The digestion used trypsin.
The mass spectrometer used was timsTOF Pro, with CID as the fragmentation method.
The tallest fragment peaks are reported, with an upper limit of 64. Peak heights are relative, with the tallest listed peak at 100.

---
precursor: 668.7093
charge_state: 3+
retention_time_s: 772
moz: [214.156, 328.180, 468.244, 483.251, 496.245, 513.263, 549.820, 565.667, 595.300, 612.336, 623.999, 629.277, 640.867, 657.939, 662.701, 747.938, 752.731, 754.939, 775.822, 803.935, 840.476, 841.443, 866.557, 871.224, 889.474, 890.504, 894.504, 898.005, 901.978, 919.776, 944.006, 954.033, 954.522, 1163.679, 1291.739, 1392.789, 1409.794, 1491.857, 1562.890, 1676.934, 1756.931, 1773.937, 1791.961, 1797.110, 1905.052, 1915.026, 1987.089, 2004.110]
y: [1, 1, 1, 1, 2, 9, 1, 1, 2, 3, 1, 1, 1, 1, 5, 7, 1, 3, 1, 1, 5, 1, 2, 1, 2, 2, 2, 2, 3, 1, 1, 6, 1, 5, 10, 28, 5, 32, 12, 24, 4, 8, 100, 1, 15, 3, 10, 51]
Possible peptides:
* VLDNAVTQIRPLQQQ(-nh3)GIK, probability 25%
* VLDNAVTQIRPLQ(-nh3)QQGIK, probability 25%
* VLDNAVTQIRPLQQ(-nh3)QGIK, probability 25%
* something unlisted, probability 25%
What each peak is under the best match:
- y8, 894.504
- y10 +IR, 1163.679
- y11 +Q, 1291.739
- y12 +T, 1392.789
- y13 +V, 1491.857
- y14 +A, 1562.890
- y15 +N, 1676.934
- y16 +D, 1791.961
- y17 +L, 1905.052
- b3 +VLD, 328.180
- b5 +NA, 513.263
- b6 +V, 612.336
- b8 +TQ, 841.443
- b9 +I, 954.522
- y16-H2O, 1773.937
- b5-NH3, 496.245
- b6-NH3, 595.300
- precursor-H2O+++, 662.701
- precursor, 2004.110